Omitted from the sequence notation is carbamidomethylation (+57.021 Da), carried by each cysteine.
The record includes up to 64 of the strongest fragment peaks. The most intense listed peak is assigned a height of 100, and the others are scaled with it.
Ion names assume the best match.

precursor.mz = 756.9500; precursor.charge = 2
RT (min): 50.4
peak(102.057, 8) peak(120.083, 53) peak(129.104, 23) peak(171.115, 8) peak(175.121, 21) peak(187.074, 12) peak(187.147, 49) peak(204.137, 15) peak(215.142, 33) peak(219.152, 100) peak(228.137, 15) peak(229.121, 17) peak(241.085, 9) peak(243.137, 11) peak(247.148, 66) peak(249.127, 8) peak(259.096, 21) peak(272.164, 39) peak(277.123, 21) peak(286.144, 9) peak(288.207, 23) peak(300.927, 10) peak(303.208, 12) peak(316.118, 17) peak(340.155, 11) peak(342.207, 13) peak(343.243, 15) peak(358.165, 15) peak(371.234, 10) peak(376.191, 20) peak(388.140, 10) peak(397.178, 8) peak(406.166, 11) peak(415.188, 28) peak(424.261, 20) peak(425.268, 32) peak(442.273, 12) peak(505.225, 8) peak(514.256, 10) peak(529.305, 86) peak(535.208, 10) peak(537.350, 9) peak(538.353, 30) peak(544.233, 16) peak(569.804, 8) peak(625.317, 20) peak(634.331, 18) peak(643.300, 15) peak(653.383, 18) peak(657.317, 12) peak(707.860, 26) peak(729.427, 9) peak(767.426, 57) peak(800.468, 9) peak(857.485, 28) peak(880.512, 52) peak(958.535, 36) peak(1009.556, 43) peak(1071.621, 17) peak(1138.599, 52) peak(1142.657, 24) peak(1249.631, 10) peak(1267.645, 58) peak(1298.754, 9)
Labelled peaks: imm. E 102.057, y1-H2O 129.104, a2 187.147, y2 204.137, b2 215.142, internal GVA 228.137, b3 272.164, internal EVG 286.144, y3 303.208, b4 371.234, b5-H2O 424.261, b5 442.273, y5 529.305, b6-H2O 537.350, y7 729.427, y8 800.468, y9 857.485, y10 958.535, y11 1071.621, y12 1142.657, y14 1298.754
Peptide call: TIGVALTGATVPEVGK
Estimated probability: 99%
Calculated mass: 1511.8559 Da | Backbone bonds with an ion: 11 of 15 | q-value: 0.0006 | Neutral mass: 1511.885 Da | Stretches of unproven order: T1-I2, T10-V11, P12-E13, G15-K16

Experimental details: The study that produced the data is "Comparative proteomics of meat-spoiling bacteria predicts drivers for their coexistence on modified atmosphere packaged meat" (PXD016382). Sample details: material: bacterial cells; medium: meat simulation medium; time: exponential growth phase. The digesting enzyme was trypsin. Instrument: Q Exactive HF-X, HCD.